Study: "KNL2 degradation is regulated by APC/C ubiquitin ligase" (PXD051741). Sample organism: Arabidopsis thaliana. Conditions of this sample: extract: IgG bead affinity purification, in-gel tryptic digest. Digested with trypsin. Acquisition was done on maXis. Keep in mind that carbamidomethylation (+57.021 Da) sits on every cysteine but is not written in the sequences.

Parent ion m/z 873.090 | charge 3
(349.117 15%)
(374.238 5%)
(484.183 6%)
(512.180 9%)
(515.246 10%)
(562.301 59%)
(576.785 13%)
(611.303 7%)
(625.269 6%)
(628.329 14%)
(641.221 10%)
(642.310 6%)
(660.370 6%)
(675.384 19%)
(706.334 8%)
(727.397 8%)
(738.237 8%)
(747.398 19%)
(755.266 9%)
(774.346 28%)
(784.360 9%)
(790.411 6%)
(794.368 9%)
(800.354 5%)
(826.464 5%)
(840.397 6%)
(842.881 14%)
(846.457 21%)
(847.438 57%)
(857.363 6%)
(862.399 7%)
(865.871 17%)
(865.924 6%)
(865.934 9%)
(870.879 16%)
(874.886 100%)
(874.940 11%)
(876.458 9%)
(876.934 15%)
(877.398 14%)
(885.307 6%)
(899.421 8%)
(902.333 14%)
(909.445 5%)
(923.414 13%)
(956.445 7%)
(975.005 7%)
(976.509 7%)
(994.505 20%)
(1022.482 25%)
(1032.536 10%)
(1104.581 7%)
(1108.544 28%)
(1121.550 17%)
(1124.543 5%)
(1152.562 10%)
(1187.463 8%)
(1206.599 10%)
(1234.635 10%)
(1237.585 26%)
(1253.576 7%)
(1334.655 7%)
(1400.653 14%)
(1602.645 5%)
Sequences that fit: {"RPSN(deam)GASEVGPVMGASSWPALSETTK": 0.80}
Precursor neutral mass: 2616.248 Da
What each peak is:
m/z 846.457: y8
m/z 1032.536: y9
m/z 1206.599: y11
m/z 1334.655: y13
m/z 800.354: b8
m/z 899.421: b9
m/z 956.445: b10
m/z 1152.562: b12
m/z 576.785: b12(2+)
m/z 642.310: b13(2+)
m/z 706.334: b15(2+)
m/z 784.360: b17-18(2+)
m/z 877.398: b18-18(2+)